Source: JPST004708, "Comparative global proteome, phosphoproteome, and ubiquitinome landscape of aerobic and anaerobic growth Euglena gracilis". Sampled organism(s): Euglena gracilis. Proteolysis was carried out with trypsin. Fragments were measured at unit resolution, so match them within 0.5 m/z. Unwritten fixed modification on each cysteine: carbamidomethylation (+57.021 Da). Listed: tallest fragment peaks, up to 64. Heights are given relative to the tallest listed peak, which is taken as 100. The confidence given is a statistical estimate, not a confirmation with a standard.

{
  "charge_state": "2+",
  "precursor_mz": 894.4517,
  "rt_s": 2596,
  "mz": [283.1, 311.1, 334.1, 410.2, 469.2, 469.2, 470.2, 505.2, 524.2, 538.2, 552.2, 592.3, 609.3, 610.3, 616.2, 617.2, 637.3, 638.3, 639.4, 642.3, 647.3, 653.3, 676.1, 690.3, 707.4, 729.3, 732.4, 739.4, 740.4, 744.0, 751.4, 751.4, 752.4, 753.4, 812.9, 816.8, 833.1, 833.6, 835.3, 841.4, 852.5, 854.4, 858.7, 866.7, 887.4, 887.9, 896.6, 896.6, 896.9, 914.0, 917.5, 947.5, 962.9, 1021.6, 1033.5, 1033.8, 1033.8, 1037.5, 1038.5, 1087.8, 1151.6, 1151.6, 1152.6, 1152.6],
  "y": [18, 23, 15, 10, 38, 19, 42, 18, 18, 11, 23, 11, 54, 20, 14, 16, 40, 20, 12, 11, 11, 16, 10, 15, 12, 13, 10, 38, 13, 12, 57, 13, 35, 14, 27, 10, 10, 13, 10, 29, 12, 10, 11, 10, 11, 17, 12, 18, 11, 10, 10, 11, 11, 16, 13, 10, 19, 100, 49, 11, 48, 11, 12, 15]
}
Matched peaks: 552.2: y4, 653.3: y5, 841.4: y7, 1037.5: y9, 1151.6: y10, 739.4: y14(2+), 812.9: y15(2+), 311.1: b2, 410.2: b3, 524.2: b5, 637.3: b6, 751.4: b7, 947.5: b9, 283.1: a2, 609.3: a6, 638.3: b6 isotope, 1038.5: y9 isotope
ID: YFVGGLNPVSTTETFR
Est. probability: 0.99
Modified residues: none | Molecular formula: C82H122N20O25 | Error: -0.1 ppm | Explained intensity: 46% | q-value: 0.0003 | Observed mass: 1786.889 Da | Order taken from the database: P8-V9, S10-T11, E13-R16